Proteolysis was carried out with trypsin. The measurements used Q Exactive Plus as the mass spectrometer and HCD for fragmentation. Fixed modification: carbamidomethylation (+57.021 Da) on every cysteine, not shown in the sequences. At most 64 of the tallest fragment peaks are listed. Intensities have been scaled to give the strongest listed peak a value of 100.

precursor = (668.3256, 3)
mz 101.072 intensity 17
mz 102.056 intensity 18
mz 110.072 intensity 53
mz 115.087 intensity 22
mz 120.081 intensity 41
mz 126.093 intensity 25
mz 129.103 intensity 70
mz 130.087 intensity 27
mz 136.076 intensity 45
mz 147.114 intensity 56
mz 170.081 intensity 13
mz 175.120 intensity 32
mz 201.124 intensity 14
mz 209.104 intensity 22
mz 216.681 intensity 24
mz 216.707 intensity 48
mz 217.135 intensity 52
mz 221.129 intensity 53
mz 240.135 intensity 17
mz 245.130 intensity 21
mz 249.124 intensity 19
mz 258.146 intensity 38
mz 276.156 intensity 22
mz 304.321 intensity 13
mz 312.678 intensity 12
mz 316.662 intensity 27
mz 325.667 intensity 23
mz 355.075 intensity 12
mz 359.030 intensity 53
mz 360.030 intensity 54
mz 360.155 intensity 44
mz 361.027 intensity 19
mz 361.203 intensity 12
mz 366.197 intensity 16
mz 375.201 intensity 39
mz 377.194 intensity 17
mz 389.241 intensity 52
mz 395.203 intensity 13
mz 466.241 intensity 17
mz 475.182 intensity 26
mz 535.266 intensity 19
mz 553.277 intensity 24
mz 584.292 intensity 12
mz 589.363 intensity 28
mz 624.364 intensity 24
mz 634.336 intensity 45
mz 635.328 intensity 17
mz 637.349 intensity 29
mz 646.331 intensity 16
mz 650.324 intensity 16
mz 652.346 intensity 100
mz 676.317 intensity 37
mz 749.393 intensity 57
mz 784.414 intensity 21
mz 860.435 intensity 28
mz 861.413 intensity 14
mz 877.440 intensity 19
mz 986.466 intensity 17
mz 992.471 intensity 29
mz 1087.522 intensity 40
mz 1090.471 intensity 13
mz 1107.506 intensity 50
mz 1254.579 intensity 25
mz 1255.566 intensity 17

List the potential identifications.
KEHASVPFDDQCSILEK
Confidence in the match: 0.99

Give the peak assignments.
101.072 imm(Q) | 102.056 imm(E) | 110.072 imm(H) | 120.081 imm(F) | 129.103 y1-H2O | 130.087 y1-NH3 | 147.114 y1 | 201.124 internal SI | 209.104 internal HA | 217.135 internal PF-CO | 240.135 b2-H2O | 245.130 internal PF | 258.146 b2 | 276.156 y2 | 360.155 internal PFD | 366.197 b7-H2O++ | 375.201 b7++ | 377.194 b3-H2O | 389.241 y3 | 395.203 b3 | 466.241 b4 | 475.182 internal PFDD | 535.266 b5-H2O | 553.277 b5 | 589.363 y5 | 634.336 b6-H2O | 635.328 b6-NH3 | 652.346 b6 | 676.317 y11++ | 749.393 b7 | 860.435 y7-NH3 | 877.440 y7 | 992.471 y8 | 1090.471 y9-NH3 | 1107.506 y9 | 1254.579 b11 | 1255.566 b11 M+1

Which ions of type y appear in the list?
y1, y2, y3, y5, y7, y8, y9 and y11.

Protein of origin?
carbonic anhydrase (Q41729), residues 190 to 206; the same sequence is also encoded elsewhere (other genes: 8).